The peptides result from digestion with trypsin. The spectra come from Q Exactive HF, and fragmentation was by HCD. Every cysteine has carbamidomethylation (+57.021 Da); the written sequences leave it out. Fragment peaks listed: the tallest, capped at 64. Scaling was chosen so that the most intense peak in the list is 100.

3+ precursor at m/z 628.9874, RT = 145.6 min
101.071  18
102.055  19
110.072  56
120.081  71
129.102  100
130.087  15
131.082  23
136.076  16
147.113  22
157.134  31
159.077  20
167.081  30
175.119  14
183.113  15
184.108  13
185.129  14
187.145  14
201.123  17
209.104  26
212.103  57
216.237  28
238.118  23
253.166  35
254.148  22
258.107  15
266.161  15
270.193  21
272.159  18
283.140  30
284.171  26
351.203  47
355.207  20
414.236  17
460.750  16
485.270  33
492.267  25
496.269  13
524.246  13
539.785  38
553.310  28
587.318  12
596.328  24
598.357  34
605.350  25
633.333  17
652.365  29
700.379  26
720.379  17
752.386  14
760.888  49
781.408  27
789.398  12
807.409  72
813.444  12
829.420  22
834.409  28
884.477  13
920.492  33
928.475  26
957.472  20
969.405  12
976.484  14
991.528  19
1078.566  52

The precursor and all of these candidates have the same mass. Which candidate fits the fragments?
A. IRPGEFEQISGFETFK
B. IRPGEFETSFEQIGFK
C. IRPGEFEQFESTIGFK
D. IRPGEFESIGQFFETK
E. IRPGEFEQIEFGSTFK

It is C, IRPGEFEQFESTIGFK.

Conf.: 99%
Interpreted peaks: 101.071 immonium Q | 102.055 immonium E | 120.081 immonium F | 129.102 y1-18 | 130.087 y1-17 | 147.113 y1 | 175.119 b3-18(2+) | 253.166 b2-17 | 254.148 int. TIG-18 | 270.193 b2 | 272.159 int. TIG | 351.203 y3 | 553.310 b5 | 652.365 y6 | 700.379 b6 | 781.408 y7 | 829.420 b7 | 928.475 y8 | 957.472 b8
Probably mixed in: KVADALTNAVAHVDDM(ox)PNALSALSDLHAHK, 5+, precursor 628.92. Ions: 284.171 y2 | 355.207 y3 | 414.236 b4 | 485.270 b5 | 492.267 y4 | 598.357 b6 | 605.350 y5 | 720.379 y6 | 807.409 y7 | 813.444 b8 | 884.477 b9 | 920.492 y8 | 991.528 y9 | 1078.566 y10